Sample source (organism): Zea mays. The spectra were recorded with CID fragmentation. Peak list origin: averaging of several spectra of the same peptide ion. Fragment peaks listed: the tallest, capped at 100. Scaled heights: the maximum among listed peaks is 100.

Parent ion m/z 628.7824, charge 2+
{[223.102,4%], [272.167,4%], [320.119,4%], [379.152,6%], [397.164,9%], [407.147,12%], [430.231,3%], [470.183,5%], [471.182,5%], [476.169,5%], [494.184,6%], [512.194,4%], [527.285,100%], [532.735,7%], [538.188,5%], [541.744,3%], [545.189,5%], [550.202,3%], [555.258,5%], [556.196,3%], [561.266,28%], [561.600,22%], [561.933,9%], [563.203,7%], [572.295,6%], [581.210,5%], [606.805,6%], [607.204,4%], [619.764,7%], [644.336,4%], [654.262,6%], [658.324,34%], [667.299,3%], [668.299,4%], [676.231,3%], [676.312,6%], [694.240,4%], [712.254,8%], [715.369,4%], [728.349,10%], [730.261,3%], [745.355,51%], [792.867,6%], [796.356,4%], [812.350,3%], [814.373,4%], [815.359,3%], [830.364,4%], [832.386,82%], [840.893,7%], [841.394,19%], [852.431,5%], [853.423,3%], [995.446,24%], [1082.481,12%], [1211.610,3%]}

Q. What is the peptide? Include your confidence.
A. SSSYSSMPSAPR [99%]

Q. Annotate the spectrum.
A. 272.167 y2 +PR | 430.231 y4 +SA | 527.285 y5 +P | 658.324 y6 +M | 745.355 y7 +S | 832.386 y8 +S | 995.446 y9 +Y | 1082.481 y10 +S | 541.744 y10²⁺ | 512.194 b5 | 730.261 b7 +SM | 814.373 y8-H2O | 815.359 y8-NH3 | 532.735 y10-H2O²⁺ | 407.147 b4-H2O | 494.184 b5-H2O | 581.210 b6-H2O | 712.254 b7-H2O | 619.764 p-H2O²⁺

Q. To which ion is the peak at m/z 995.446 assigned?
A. At m/z 995.446 the ion is y9, which denotes the last 9 residues (YSSMPSAPR), charge 1+.

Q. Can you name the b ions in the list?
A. b5 and b7.

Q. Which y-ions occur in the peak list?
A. y2, y4, y5, y6, y7, y8, y9 and y10.

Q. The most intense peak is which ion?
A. The signal at m/z 527.285 corresponds to y5, namely the last 5 residues (PSAPR), charge 1+.